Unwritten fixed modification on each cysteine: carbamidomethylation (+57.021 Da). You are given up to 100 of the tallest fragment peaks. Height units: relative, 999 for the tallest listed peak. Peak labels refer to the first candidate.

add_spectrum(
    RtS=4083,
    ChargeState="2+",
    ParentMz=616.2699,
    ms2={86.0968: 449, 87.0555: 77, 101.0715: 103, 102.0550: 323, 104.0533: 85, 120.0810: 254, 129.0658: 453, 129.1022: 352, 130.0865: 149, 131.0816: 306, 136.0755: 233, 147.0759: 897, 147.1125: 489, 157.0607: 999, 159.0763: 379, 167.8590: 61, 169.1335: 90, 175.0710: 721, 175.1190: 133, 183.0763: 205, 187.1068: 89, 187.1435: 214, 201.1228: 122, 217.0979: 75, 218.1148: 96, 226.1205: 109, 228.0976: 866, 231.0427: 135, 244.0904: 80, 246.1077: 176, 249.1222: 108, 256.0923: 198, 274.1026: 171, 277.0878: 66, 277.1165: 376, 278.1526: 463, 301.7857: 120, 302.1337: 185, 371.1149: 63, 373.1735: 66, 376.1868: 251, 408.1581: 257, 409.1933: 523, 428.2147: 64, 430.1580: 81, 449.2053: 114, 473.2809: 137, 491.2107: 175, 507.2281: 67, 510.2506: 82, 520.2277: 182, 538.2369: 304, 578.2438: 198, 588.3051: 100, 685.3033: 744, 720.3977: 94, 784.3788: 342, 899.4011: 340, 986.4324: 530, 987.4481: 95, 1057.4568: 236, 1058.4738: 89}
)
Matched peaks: 147.1125: y1 +K, 278.1526: y2 +M, 409.1933: y3 +M, 538.2369: y4 +E, 685.3033: y5 +F, 784.3788: y6 +V, 899.4011: y7 +D, 986.4324: y8 +S, 175.0710: b2 +SS, 246.1077: b3 +A, 129.1022: y1-H2O, 130.0865: y1-NH3, 520.2277: y4-H2O, 157.0607: b2-H2O, 228.0976: b3-H2O, 430.1580: b5-H2O, 147.0759: a2, 218.1148: a3, 131.0816: SA-CO internal, 159.0763: SA internal, 249.1222: FE-CO internal, 256.0923: ASD-H2O internal, 274.1026: ASD internal, 277.1165: FE internal, 302.1337: SDV internal, 373.1735: ASDV internal, 376.1868: VFE internal, 408.1581: FEM internal, 449.2053: SDVF internal, 491.2107: DVFE internal, 507.2281: VFEM internal, 102.0550: imm E, 104.0533: imm M, 120.0810: imm F
Best hit: SSASDVFEMMK
Match confidence: 99%
Modifications: none
Explained intensity: 74%
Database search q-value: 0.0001
Protein match: Retinal guanylyl cyclase 2 (Gucy2f, Q5SDA5)
Residues: 589-599
Measured neutral mass: 1230.525 Da
Residues whose order the peaks leave open: none

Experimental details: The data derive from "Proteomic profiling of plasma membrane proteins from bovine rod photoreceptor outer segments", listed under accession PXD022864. The study's record names Bos taurus and Mus musculus. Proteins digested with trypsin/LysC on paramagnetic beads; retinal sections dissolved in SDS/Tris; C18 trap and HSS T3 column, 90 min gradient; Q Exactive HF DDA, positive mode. Recorded for this sample: material: retina serial section; section number: 3. Proteolytic enzyme: trypsin. Spectra were acquired by HCD fragmentation; the instrument was Q Exactive HF.